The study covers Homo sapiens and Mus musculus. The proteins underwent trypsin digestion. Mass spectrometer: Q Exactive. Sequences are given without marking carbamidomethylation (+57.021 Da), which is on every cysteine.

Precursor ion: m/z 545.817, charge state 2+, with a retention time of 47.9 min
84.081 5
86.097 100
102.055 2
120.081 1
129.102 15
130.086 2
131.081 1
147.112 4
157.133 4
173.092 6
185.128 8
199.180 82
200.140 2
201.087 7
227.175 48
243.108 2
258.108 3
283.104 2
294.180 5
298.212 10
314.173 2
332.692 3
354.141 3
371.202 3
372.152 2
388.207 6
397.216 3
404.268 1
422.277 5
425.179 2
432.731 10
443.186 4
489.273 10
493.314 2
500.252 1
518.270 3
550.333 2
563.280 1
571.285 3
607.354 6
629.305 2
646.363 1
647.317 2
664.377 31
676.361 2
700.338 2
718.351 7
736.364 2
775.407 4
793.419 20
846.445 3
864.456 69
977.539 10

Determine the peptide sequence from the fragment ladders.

The precursor ion at m/z 545.817 carries charge 2+, so its neutral mass is 1089.619 Da.

The y ions, taken from the C-terminus, build up from water plus a proton (19.018):
y1 147.112: +128.094 = K
y2 294.180: +147.068 = F
y3 422.277: +128.097 = K
y4 493.314: +71.037 = A
y5 550.333: +57.019 = G
y6 607.354: +57.021 = G
y7 664.377: +57.023 = G
y8 793.419: +129.042 = E
y9 864.456: +71.037 = A
y10 977.539: +113.083 = L/I
Difference between MH+ and the last y ion: 113.09 = L/I

The b series goes from the N-terminus, and its starting value is a proton (1.007):
b2 227.175: +226.168 = a mass that would fit L/I + L/I
b3 298.212: +71.037 = A

Assigned peptide ILAEGGGAKFK, theoretical mass 1089.618 Da. The mass differences alone cannot distinguish L from I.

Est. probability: 99%
Ion assignments: 84.081 immonium K-17, 86.097 immonium L/I, 102.055 immonium E, 120.081 immonium F, 129.102 y1-18, 130.086 y1-17, 147.112 y1, 157.133 internal LA-28, 173.092 internal AE-28, 185.128 internal LA, 199.180 a2, 200.140 internal AK, 201.087 internal AE, 227.175 b2, 243.108 internal GGGA, 258.108 internal AEG, 294.180 y2, 298.212 b3, 314.173 internal LAE, 332.692 y7^2+, 388.207 y8-18^2+, 397.216 y8^2+, 422.277 y3, 432.731 y9^2+, 489.273 y10^2+, 493.314 y4, 550.333 y5, 607.354 y6, 664.377 y7, 775.407 y8-18, 793.419 y8, 846.445 y9-18, 864.456 y9, 977.539 y10